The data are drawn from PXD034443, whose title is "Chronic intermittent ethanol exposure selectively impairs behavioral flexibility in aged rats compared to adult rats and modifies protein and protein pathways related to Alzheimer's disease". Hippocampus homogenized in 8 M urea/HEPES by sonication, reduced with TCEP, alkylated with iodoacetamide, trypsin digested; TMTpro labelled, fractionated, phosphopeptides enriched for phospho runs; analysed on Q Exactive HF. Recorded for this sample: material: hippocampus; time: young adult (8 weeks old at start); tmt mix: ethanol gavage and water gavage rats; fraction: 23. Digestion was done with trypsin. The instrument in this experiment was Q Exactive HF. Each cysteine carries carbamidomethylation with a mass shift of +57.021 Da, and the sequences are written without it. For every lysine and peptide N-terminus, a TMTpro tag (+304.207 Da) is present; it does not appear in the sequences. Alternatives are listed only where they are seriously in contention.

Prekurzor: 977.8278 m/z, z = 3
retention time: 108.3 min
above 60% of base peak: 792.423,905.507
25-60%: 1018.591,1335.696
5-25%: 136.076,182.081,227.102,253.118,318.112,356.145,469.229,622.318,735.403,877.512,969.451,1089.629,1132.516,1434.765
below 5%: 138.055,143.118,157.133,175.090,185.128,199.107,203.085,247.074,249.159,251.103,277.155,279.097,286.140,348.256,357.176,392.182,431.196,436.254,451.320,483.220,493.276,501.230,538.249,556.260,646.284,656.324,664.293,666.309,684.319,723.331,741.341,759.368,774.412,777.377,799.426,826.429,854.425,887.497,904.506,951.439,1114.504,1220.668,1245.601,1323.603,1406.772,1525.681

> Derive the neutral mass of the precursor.
2930.462 Da. Working: subtract the proton mass 1.00728 from the m/z, then multiply by 3.

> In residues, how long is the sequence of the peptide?
Residue count: 25.

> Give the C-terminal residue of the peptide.
Tyrosine, Y.

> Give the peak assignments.
| m/z | ion |
|---|---|
| 182.081 | y1 |
| 253.118 | y2 |
| 436.254 | b1 |
| 493.276 | b2 |
| 622.318 | b3 |
| 735.403 | b4 |
| 792.423 | b5 |
| 905.507 | b6 |
| 1018.591 | b7 |
| 1089.629 | b8 |
| 1220.668 | b9 |
| 1335.696 | b10 |
| 1434.765 | b11 |
| 774.412 | b5-H2O |
| 887.497 | b6-H2O |
| 877.512 | a6 |
| 1406.772 | a11 |
| 157.133 | internal-LA-CO |
| 175.090 | internal-AM-CO |
| 185.128 | internal-LA |
| 199.107 | internal-PE-CO |
| 203.085 | internal-AM |
| 227.102 | internal-PE |
| 247.074 | internal-MD |
| 249.159 | internal-YL-CO |
| 251.103 | internal-DY-CO |
| 277.155 | internal-YL |
| 279.097 | internal-DY |
| 286.140 | internal-GLD |
| 318.112 | internal-AMD |
| 356.145 | internal-PEE |
| 357.176 | internal-GELG |
| 392.182 | internal-LDY |
| 431.196 | internal-LAMD |
| 469.229 | internal-PEEL |
| 556.260 | internal-PEELS |
| 136.076 | immonium Y |

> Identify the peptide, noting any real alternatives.
MGELGLLAMDVPEELSGAGLDYLAY
Match confidence: 99%
Lower-ranked matches: none